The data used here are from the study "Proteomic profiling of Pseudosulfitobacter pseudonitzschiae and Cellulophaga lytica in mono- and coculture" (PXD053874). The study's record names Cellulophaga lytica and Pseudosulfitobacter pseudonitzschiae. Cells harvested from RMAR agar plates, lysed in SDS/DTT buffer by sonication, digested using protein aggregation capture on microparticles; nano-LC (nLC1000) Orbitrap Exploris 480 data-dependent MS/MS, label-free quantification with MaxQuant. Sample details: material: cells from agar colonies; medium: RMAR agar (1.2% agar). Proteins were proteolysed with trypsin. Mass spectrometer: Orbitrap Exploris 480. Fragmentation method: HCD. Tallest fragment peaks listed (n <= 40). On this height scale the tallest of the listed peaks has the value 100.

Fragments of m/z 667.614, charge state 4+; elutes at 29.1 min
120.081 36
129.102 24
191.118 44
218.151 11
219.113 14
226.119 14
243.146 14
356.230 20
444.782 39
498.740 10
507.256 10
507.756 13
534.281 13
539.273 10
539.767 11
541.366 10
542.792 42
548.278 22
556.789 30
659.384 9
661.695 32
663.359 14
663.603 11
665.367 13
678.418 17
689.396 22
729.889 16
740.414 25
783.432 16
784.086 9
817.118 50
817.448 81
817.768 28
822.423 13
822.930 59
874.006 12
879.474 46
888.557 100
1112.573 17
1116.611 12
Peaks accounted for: 218.151 [y2 +AK]; 541.366 [y5 +PLI]; 874.006 [y16 2+]; 659.384 [y18 3+ +TK]; 740.414 [y20 3+ +NE]; 783.432 [y21 3+ +E]; 817.118 [y22 3+ +T]; 219.113 [b2 +AF]; 1112.573 [b20 2+]; 817.448 [b22 3+ +LI]; 129.102 [y1-H2O]; 191.118 [a2]; 663.359 [p-NH3 4+]; 120.081 [imm(F)]
Candidate: AFTENETKAQDLARPGHIFPLIAK
Match probability: 90%
Competing matches: n/a
Elemental formula: C121H191N33O35; Calculated monoisotopic mass: 2666.4180 Da; Intensity explained: 37%; Bond coverage: 8 of 23; Source protein: 3,4-dihydroxy-2-butanone 4-phosphate synthase (ribB, F0RDB2); Observed mass: 2666.427 Da; Order not fixed by the main ion series: A1-F2, N5-E6, T7-K8, A9-F19, A23-K24